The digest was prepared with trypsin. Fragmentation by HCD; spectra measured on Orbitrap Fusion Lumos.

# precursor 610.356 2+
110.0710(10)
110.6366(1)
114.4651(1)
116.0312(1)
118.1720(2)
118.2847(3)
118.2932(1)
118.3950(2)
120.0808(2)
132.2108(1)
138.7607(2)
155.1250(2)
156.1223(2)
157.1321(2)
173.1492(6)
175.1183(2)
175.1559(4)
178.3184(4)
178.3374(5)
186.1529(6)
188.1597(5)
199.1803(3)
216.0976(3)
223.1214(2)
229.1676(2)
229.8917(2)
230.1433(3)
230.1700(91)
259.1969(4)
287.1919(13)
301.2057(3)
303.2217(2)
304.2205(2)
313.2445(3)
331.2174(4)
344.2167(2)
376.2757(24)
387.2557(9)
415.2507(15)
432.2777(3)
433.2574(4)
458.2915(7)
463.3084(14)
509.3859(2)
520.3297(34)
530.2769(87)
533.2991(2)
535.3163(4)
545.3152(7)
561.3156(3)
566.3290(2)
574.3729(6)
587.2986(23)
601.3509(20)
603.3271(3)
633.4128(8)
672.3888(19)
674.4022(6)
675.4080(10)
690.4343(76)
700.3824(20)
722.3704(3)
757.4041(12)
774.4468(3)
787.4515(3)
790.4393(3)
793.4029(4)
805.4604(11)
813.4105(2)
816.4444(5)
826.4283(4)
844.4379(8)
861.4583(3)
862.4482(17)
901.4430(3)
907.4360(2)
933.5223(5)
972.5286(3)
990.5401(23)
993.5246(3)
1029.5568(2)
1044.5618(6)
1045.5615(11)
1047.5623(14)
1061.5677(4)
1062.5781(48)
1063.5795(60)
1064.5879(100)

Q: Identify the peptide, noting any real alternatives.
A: (+229.16)-GQDGIGSK(+229.16) (99%)

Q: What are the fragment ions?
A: 376.2757 = y1 | 463.3084 = y2 | 520.3297 = y3 | 633.4128 = y4 | 690.4343 = y5 | 805.4604 = y6 | 933.5223 = y7 | 287.1919 = b1 | 415.2507 = b2 | 530.2769 = b3 | 587.2986 = b4 | 700.3824 = b5 | 757.4041 = b6 | 844.4379 = b7 | 787.4515 = y6-H2O | 826.4283 = b7-H2O | 259.1969 = a1 | 387.2557 = a2 | 672.3888 = a5 | 816.4444 = a7 | 601.3509 = precursor-H2O++ | 230.1700 = whole tag